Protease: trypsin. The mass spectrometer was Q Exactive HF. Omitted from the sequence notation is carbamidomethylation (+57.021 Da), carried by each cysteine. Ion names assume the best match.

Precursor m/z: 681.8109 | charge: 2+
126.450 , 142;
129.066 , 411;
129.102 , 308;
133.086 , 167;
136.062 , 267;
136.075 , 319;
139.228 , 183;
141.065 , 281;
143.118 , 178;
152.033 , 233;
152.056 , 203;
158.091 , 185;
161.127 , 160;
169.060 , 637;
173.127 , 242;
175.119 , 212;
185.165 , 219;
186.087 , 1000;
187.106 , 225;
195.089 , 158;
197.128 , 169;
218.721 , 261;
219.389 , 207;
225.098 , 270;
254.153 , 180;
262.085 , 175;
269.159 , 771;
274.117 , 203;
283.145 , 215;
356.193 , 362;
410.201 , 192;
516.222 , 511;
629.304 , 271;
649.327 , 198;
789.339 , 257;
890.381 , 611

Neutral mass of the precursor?
By the relation M = (m/z − 1.00728) × 2, M is 1361.607 Da.

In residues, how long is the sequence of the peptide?
The peptide has 12 residues.

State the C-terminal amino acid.
Leucine or isoleucine, written L/I.

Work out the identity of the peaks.
y(2) +HL at 269.159; y(3) +S at 356.193; y(4) +C at 516.222; y(5) +L at 629.304; y(6) +C at 789.339; y(7) +T at 890.381; b(2) +GQ at 186.087; b(2)-NH3 at 169.060; a(2) at 158.091; internal SH at 225.098; internal TC at 262.085

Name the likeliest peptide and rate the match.
GQSSITCLCSHL [99%]

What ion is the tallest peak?
It is b(2) at m/z 186.087: the first 2 residues (GQ), charge 1+.